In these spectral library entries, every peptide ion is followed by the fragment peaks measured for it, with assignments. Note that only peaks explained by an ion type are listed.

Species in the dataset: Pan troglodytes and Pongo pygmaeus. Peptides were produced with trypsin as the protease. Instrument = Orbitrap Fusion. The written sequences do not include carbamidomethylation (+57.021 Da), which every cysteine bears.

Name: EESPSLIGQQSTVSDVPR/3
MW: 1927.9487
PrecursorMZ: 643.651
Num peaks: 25
186.087 26 int(GQ)
231.096 8 a2
241.081 9 b2-H2O
255.144 12 y2-NH3
259.092 8 b2
272.168 45 y2
328.113 10 b3-H2O
371.240 36 y3
385.210 7 int(SPSL)
401.181 6 int(GQQS)
486.264 16 y4
530.214 6 b5
573.298 100 y5
625.284 22 b6-H2O
672.373 56 y6
738.362 20 b7-H2O
756.389 20 b7
813.402 6 b8
860.455 57 y8
971.465 8 y9-NH3
988.508 12 y9
1098.561 9 y10-H2O
1138.559 7 b11-H2O
1156.576 7 y11-NH3
1173.602 10 y11
Estimated probability: 99%

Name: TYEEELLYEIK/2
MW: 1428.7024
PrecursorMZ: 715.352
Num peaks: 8
136.075 20 Y immonium
237.125 100 a2
265.119 14 b2
552.309 20 y4
665.393 14 y5
778.463 20 y6
1036.559 34 y8
1165.589 47 y9
Estimated probability: 99%

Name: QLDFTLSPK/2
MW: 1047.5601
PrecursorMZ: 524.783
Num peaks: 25
120.081 37 F immonium
129.104 16 y1-H2O
130.087 13 y1-NH3
147.111 16 y1
173.129 8 int(LS-CO)
201.125 14 int(LS)
214.154 43 a2
224.139 11 b2-H2O
225.127 20 b2-NH3
226.155 14 y2-H2O
242.153 7 b2
244.166 100 y2
331.200 40 y3
339.169 13 b3-H2O
444.282 25 y4
527.317 8 y5-H2O
545.333 59 y5
587.279 8 b5-H2O
588.277 13 b5-NH3
674.374 8 y6-H2O
692.395 40 y6
700.373 8 b6-H2O
789.424 8 y7-H2O
807.423 88 y7
920.515 15 y8
Estimated probability: 99%

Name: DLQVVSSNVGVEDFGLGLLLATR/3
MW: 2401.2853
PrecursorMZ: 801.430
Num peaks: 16
201.124 31 a2
229.115 23 b2
276.162 28 y2
330.178 18 y3-NH3
347.205 18 y3
357.181 57 b3
456.244 69 b4
460.290 19 y4
573.366 62 y5
743.478 53 y7
825.427 18 b8-H2O
913.565 100 y9
1060.642 37 y10
1175.677 44 y11
1460.805 45 y14
1559.870 9 y15
Estimated probability: 99%